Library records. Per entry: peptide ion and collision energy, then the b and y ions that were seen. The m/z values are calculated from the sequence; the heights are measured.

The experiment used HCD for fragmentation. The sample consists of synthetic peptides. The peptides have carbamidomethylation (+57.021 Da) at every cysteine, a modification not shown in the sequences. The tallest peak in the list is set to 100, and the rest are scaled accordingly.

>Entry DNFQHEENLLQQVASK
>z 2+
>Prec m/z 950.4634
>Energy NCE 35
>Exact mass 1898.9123
147.113 , 40 = y1; 230.077 , 89 = b2; 234.145 , 87 = y2; 305.182 , 100 = y3; 377.146 , 38 = b3; 404.250 , 59 = y4; 505.204 , 10 = b4; 507.699 , 18 = b8^2+;
532.309 , 38 = y5; 564.241 , 35 = b9^2+; 620.783 , 11 = b10^2+; 642.263 , 42 = b5; 660.367 , 33 = y6; 684.813 , 10 = b11^2+; 698.365 , 32 = y12^2+; 748.842 , 15 = b12^2+;
771.306 , 51 = b6; 773.452 , 29 = y7; 835.928 , 7 = y14^2+; 900.348 , 32 = b7; 1000.579 , 16 = y9; 1014.391 , 66 = b8; 1127.475 , 97 = b9; 1129.621 , 24 = y10;
1240.559 , 51 = b10; 1258.664 , 18 = y11; 1368.618 , 18 = b11; 1395.723 , 20 = y12; 1496.676 , 5 = b12
$$$$

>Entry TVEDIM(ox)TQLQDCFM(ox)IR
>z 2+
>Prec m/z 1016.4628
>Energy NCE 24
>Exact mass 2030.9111
175.119 , 34 = y1; 201.123 , 24 = b2; 288.203 , 19 = y2; 330.166 , 11 = b3; 435.238 , 29 = y3; 445.193 , 49 = b4; 558.277 , 30 = b5; 582.307 , 20 = y4;
705.312 , 26 = b6; 737.828 , 7 = y11^2+; 742.337 , 31 = y5; 794.370 , 13 = y12^2+; 806.360 , 17 = b7; 851.883 , 3 = y13^2+; 857.364 , 76 = y6; 916.405 , 43 = y14^2+;
934.419 , 20 = b8; 985.423 , 100 = y7; 1047.503 , 25 = b9; 1098.507 , 85 = y8; 1175.561 , 11 = b10; 1226.566 , 41 = y9; 1290.588 , 6 = b11; 1327.613 , 46 = y10;
1474.649 , 28 = y11
$$$$

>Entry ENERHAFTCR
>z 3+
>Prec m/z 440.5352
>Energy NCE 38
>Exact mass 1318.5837
175.119 , 66 = y1; 244.093 , 21 = b2; 333.651 , 17 = b5^2+; 335.150 , 21 = y2; 373.135 , 11 = b3; 436.197 , 85 = y3; 474.235 , 36 = y7^2+; 529.237 , 22 = b4;
538.756 , 12 = y8^2+; 583.266 , 75 = y4; 595.778 , 25 = y9^2+; 654.303 , 54 = y5; 666.295 , 15 = b5; 791.362 , 34 = y6; 947.463 , 25 = y7; 1076.505 , 100 = y8;
1190.548 , 7 = y9
$$$$

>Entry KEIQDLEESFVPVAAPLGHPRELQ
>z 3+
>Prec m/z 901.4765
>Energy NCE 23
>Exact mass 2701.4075
147.076 , 33 = y1; 523.791 , 56 = y9^2+; 559.309 , 22 = y10^2+; 594.828 , 11 = y11^2+; 642.357 , 22 = y5; 659.830 , 11 = b11^2+; 692.888 , 100 = y13^2+; 793.409 , 11 = b14^2+;
828.928 , 22 = b15^2+; 1046.574 , 78 = y9; 1117.611 , 11 = y10; 1188.648 , 11 = y11; 1219.584 , 22 = b10; 1318.652 , 44 = b11; 1384.770 , 22 = y13
$$$$

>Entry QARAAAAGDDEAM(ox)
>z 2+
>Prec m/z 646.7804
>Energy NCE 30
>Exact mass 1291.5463
166.053 , 100 = y1; 200.103 , 1 = b2; 237.090 , 68 = y2; 356.204 , 3 = b3; 366.133 , 2 = y3; 406.704 , 2 = b9^2+; 427.241 , 1 = b4; 464.218 , 13 = b10^2+;
481.160 , 3 = y4; 498.278 , 8 = b5; 528.739 , 18 = b11^2+; 564.257 , 3 = b12^2+; 569.315 , 16 = b6; 640.353 , 19 = b7; 653.208 , 5 = y6; 697.374 , 7 = b8;
724.245 , 4 = y7; 812.401 , 17 = b9; 927.428 , 25 = b10; 1056.470 , 46 = b11; 1093.458 , 2 = y11; 1127.508 , 43 = b12
$$$$

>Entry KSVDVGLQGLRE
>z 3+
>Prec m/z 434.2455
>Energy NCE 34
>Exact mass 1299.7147
148.060 , 27 = y1; 216.134 , 1 = b2; 237.637 , 1 = y4^2+; 293.663 , 3 = b6^2+; 301.666 , 3 = y5^2+; 304.162 , 10 = y2; 315.203 , 4 = b3; 417.246 , 8 = y3;
430.230 , 25 = b4; 474.267 , 100 = y4; 529.298 , 8 = b5; 586.320 , 66 = b6; 602.326 , 62 = y5; 699.404 , 11 = b7; 715.410 , 3 = y6; 772.431 , 3 = y7
$$$$